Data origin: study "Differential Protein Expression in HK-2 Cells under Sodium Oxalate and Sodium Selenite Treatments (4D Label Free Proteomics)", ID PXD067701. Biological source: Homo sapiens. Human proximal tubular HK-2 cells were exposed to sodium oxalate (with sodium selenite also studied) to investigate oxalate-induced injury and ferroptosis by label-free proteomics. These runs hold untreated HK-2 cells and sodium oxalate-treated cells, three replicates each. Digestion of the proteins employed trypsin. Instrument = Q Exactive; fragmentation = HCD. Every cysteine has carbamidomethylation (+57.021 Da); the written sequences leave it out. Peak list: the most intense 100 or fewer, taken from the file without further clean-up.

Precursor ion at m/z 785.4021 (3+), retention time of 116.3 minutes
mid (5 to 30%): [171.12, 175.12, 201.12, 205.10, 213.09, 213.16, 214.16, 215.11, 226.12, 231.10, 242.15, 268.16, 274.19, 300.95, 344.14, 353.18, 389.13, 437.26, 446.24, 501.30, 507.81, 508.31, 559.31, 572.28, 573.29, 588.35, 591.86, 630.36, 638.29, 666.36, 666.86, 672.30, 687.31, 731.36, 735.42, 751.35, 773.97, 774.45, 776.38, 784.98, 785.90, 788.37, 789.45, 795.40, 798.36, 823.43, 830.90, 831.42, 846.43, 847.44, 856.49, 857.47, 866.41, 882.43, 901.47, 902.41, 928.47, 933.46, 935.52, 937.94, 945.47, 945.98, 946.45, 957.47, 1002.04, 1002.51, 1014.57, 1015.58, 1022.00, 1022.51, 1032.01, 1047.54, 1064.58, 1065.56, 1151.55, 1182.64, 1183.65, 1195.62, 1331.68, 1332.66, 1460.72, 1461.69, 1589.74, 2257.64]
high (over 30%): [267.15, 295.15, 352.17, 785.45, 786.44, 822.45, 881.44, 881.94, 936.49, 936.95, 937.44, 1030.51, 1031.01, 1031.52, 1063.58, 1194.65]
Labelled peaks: y1 +R (175.12), y2 +V (274.19), y5 +TNV (588.35), y6 +F (735.42), y7 +S (822.45), y8 +L (935.52), y9 +Q (1063.58), y10 +M (1194.65), y11 +H (1331.68), y11++ (666.36), y12 +E (1460.72), y13++ +E (795.40), y14++ +A (830.90), y15++ +T (881.44), y16++ +Q (945.47), y18++ +GL (1030.51), b2 +FF (295.15), b3 +G (352.17), y16-NH3++ (936.95), y18-NH3++ (1022.00), a2 (267.15), internal LS (201.12), internal FG (205.10), internal LQ-CO (214.16), internal LQ (242.15), a2 iso1 (268.16), y11++ iso1 (666.86), y15++ iso1 (881.94), y16++ iso1 (945.98), y18-NH3++ iso1 (1022.51), y18++ iso1 (1031.01), y18++ iso2 (1031.52), y9 iso1 (1064.58)
Call: FFGLQTAEEHMQLSFTNVVR
Confidence: 0.99
Theoretical neutral mass: 2353.1525 Da
Bonds covered: 16 of 19
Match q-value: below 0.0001
Species: Homo sapiens
Observed mass: 2353.184 Da
Residues whose order the peaks leave open: T16-V18